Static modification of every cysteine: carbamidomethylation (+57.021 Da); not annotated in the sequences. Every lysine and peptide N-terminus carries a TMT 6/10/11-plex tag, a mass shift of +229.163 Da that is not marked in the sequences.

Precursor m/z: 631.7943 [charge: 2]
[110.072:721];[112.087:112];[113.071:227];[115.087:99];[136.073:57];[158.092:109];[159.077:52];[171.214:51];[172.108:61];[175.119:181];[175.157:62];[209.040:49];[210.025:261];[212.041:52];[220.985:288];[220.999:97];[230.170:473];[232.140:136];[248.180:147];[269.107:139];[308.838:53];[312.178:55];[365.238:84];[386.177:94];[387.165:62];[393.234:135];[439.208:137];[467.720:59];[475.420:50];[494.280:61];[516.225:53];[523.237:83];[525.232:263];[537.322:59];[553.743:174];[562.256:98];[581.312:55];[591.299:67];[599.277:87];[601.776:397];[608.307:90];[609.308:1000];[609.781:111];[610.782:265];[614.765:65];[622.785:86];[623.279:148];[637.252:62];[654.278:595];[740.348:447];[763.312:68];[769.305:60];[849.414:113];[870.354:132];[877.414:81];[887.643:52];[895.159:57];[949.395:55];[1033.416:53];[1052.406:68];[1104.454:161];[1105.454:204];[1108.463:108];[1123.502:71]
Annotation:
110.072  immonium H
112.087  immonium R-NH3
136.073  immonium Y
158.092  y(1)-NH3+
175.119  y(1)+
230.170  cleaved tag
232.140  y(2)+
269.107  internal MH
365.238  a(1)+
386.177  y(4)+
393.234  b(1)+
439.208  b(5)++
467.720  b(6)++
494.280  b(2)+
516.225  b(7)++
523.237  y(5)+
581.312  a(3)+
591.299  b(3)-H2O+
609.308  b(3)+
622.785  prec-H2O++
623.279  prec-NH3++
637.252  y(6)-NH3+
654.278  y(6)+
740.348  b(4)+
769.305  y(7)+
849.414  a(5)+
870.354  y(8)+
877.414  b(5)+
ID: YTDMHGD[Dehydrated]GR (90%)
Modified residues: dehydration on D7
Precursor mass error: +2.2 ppm
Matched intensity: 57%
Backbone bonds with an ion: 8 of 8
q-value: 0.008
Measured neutral mass: 1261.574 Da
Residues whose order the peaks leave open: none

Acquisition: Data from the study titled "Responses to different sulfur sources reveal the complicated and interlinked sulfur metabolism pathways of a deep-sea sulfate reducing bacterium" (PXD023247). Origin (species): Oceanidesulfovibrio marinus. Sample details: run type: fraction series; strain: CS1; material: cells. Proteolytic enzyme: trypsin. MS instrument: Q Exactive Plus | fragmentation: HCD.